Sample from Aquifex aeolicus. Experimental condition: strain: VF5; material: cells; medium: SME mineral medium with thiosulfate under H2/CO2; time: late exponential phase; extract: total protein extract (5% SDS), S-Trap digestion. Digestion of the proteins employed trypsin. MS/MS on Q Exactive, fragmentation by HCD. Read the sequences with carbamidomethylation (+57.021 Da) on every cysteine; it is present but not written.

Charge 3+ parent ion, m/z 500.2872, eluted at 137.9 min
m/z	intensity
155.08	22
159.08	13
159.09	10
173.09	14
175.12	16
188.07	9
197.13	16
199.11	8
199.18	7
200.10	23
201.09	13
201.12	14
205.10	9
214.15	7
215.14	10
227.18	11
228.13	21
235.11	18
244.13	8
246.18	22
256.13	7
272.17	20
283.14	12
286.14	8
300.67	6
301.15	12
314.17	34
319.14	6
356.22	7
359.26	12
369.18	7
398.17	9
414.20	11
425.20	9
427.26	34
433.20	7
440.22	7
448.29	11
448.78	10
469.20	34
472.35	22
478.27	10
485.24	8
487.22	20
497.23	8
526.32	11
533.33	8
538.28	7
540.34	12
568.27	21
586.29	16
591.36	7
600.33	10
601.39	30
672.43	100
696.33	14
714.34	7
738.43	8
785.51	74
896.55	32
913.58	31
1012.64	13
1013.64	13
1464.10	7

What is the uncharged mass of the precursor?
Result 1497.840 Da; calc: (m/z − 1.00728) × 3.

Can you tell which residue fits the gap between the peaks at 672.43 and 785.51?
The residue mass of leucine or isoleucine (L/I) is 113.08, which matches the gap of 113.08.

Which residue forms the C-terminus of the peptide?
Lysine (K)

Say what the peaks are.
672.43 [y6], 785.51 [y7], 427.26 [internal IAEL], 469.20 [b6-H2O], 314.17 [internal IAE], 896.55 [y8-NH3], 913.58 [y8], 601.39 [y5], 200.10 [b3], 472.35 [y4], 155.08 [internal AT-H2O], 246.18 [y2], 568.27 [b7-H2O], 228.13 [internal VQ], 487.22 [b6], 586.29 [b7], 696.33 [b8-H2O], 173.09 [internal AT], 1013.64 [y9 isotope], 1012.64 [y9], 201.09 [internal AE], 283.14 [b4-H2O], 359.26 [y3], 301.15 [b4], 414.20 [internal N(deam)AVQ], 448.29 [y8-H2O++], 227.18 [internal LL], 448.78 [y8-NH3++], 398.17 [b5-H2O], 286.14 [internal N(deam)AV], 244.13 [internal AAT], 533.33 [y10-H2O++], 714.34 [b8], 199.18 [internal LL-CO], 356.22 [internal ELL]

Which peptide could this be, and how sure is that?
GAATN(deam)AVQIAELLVK - 98%

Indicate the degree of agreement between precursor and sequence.
Calculated m/z: 500.2874; error: -0.3 ppm.

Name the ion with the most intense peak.
m/z 672.43 is labelled y6, which refers to the last 6 residues (AELLVK), charge 1+.

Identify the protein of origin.
Aspartate-semialdehyde dehydrogenase (asd, O67716), residues 322 to 336.

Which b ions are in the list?
b3, b4, b6, b7 and b8.